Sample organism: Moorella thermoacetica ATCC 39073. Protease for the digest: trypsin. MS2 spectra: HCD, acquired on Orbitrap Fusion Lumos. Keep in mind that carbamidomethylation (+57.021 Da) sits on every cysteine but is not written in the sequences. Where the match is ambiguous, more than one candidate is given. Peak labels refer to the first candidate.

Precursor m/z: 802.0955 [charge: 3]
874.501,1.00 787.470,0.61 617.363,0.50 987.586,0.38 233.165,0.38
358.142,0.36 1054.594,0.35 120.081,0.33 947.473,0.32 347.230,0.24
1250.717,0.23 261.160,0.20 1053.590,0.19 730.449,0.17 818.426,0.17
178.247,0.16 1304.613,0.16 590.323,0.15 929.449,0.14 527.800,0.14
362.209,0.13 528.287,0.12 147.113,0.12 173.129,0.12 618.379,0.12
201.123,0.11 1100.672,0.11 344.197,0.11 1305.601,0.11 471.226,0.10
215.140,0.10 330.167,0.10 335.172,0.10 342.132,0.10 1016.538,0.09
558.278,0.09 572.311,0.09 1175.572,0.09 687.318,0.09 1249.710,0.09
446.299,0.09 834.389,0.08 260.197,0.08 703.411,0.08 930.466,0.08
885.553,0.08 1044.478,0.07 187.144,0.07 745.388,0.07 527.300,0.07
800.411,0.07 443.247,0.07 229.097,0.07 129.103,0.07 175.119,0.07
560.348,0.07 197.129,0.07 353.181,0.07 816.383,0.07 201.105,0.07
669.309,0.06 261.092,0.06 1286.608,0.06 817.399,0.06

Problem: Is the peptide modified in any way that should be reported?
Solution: No modifications to list.

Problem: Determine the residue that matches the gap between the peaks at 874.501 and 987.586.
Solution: The peaks are 113.085 apart, matching leucine or isoleucine (L/I) with residue mass 113.084.

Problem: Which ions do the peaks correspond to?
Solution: 147.11 [y1], 260.20 [y2], 347.23 [y3], 446.30 [y4], 617.36 [y6], 730.45 [y7], 787.47 [y8], 874.50 [y9], 987.59 [y10], 1100.67 [y11], 261.16 [b2], 362.21 [b3], 590.32 [b5], 703.41 [b6], 818.43 [b7], 947.47 [b8], 1175.57 [b10], 1304.61 [b11], 129.10 [y1-H2O], 215.14 [y4-NH3++], 344.20 [b3-H2O], 572.31 [b5-H2O], 1286.61 [b11-H2O], 233.17 [a2], 173.13 [internal LS-CO], 201.12 [internal LS], 261.09 [internal ME], 330.17 [internal TLD], 342.13 [internal DEP], 358.14 [internal EPM], 471.23 [internal PMEI], 120.08 [immonium F]

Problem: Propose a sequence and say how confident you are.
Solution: FITLDLDEPMEILSGLGNVSLK [0.99]

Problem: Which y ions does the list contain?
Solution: y1, y2, y3, y4, y6, y7, y8, y9, y10 and y11.

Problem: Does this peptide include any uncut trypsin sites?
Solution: Count: 0.